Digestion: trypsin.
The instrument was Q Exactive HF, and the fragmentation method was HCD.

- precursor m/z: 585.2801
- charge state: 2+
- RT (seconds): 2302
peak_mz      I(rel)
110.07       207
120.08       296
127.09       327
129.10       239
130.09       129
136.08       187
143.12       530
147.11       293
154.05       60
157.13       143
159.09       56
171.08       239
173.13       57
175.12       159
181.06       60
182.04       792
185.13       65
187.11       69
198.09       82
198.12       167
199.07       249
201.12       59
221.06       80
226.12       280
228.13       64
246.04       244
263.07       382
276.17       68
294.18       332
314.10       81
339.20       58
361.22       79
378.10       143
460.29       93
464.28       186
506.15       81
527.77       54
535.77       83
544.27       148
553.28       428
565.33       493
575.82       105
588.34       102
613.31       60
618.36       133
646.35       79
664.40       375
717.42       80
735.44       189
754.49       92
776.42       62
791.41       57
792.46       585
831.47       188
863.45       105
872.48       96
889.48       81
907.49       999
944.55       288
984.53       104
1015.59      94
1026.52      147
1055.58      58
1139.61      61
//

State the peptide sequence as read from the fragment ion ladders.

The precursor at m/z 585.2801, charge 2+, has a neutral mass of 1168.546 Da.

The y ladder begins at 19.018 (water plus a proton) and is read from the C-terminus:
y1 147.11: +128.09 = K
y2 294.18: +147.07 = F
y4 464.28: +170.10 = a gap (could be A + V, or G + L/I, in either order)
y5 565.33: +101.05 = T
y6 664.40: +99.07 = V
y7 735.44: +71.04 = A
y8 792.46: +57.02 = G
y9 907.49: +115.03 = D
From the final y ion to the whole peptide (MH+): 262.06 = a gap (could be D + M(+15.99), or M + M, in either order)

With a proton (1.007) as the starting point, the b ladder from the N-terminus reads:
b2 263.07: +262.06 = a gap (could be D + M(+15.99), or M + M, in either order)
b3 378.10: +115.03 = D
b? 506.15: +128.05 = a gap (could be Q, or A + G, in either order)

The steps fix <gap 262.06>DGAVT<gap 170.10>FK, where a mass stands for residues that they leave open.

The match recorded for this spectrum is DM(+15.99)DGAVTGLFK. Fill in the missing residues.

262.06 = DM(+15.99) (calculated 262.062)
170.10 = GL (calculated 170.106)
Peptide mass: 1168.543 Da (calculated).

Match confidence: secure, 99%
Identified fragments:
120.08 → immonium F
129.10 → y1-H2O+
130.09 → y1-NH3+
147.11 → y1+
199.07 → b2-CH4SO+
228.13 → int GAV
263.07 → b2+
276.17 → y2-H2O+
294.18 → y2+
314.10 → b3-CH4SO+
378.10 → b3+
464.28 → y4+
506.15 → b5+
527.77 → y10++
553.28 → precursor-CH4SO++
565.33 → y5+
664.40 → y6+
717.42 → y7-H2O+
735.44 → y7+
792.46 → y8+
889.48 → y9-H2O+
907.49 → y9+